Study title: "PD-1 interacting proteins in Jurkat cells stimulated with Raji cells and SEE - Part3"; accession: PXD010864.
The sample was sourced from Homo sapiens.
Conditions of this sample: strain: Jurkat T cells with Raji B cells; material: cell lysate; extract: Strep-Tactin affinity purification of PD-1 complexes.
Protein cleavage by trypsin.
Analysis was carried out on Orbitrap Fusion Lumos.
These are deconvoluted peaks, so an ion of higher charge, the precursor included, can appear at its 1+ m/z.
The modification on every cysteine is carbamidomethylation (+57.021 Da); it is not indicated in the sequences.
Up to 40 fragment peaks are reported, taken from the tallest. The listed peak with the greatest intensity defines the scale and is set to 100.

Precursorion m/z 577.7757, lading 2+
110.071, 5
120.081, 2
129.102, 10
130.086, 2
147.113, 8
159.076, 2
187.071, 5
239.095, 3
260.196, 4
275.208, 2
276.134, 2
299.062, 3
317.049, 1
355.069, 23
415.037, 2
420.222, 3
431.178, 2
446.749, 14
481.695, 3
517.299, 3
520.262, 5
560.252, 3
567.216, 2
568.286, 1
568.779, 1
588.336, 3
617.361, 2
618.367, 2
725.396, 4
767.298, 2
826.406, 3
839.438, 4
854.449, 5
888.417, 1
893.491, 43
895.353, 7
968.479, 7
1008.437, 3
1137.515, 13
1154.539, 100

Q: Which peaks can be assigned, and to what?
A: {"y1 +K": 147.113, "y2 +L": 260.196, "y5 +EAQ": 588.336, "y6 +H": 725.396, "y7 +N": 839.438, "y7^2": 420.222, "y8 +E": 968.479, "y9^2 +A": 520.262, "b2 +DA": 187.071, "b5 +ENH": 567.216, "b7 +EA": 767.298, "b8 +Q": 895.353, "b9 +L": 1008.437, "y1-H2O": 129.102, "y1-NH3": 130.086, "a2": 159.076, "p": 1154.539, "imm H": 110.071}

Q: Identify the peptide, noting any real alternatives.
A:
* DAENHEAQLK - secure, 99%

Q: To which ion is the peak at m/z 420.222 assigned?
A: That's y7^2 at m/z 420.222, in other words the last 7 residues (NHEAQLK), charge 2+.

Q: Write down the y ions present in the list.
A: y1, y2, y5, y6, y7, y8 and y9.